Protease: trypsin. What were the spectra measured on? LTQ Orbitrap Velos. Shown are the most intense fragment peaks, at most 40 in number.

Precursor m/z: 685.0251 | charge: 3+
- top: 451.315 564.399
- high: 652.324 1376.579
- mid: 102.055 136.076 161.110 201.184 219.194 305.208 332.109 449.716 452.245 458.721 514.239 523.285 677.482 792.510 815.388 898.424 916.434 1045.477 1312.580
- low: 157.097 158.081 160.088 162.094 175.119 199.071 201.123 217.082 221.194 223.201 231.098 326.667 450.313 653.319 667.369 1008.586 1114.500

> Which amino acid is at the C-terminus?
The residue is lysine (K).

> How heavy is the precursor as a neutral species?
Using (m/z − 1.00728) × 3, the mass is 2052.053 Da.

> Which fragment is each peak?
y1 +K[iTRAQ8plex] at 451.315; y2 +I at 564.399; y3 +I at 677.482; y4 +D at 792.510; y6 +SE at 1008.586; b1 +[iTRAQ8plex]-M[Oxidation] at 452.245; b2 +A at 523.285; b3 +E at 652.324; b4 +Y at 815.388; b5 +T at 916.434; b6 +Q[Deamidated] at 1045.477; b9 +SED at 1376.579; b5-18 at 898.424; b7-18 at 1114.500; b9-64 at 1312.580; int. Q[Deamidated]S-18 at 199.071; int. Q[Deamidated]S at 217.082; int. TQ[Deamidated] at 231.098; int. SED at 332.109; Imm-E at 102.055; Imm-Y at 136.076

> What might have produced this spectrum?
[iTRAQ8plex]-M[Oxidation]AEYTQ[Deamidated]SEDIIK[iTRAQ8plex] [98%]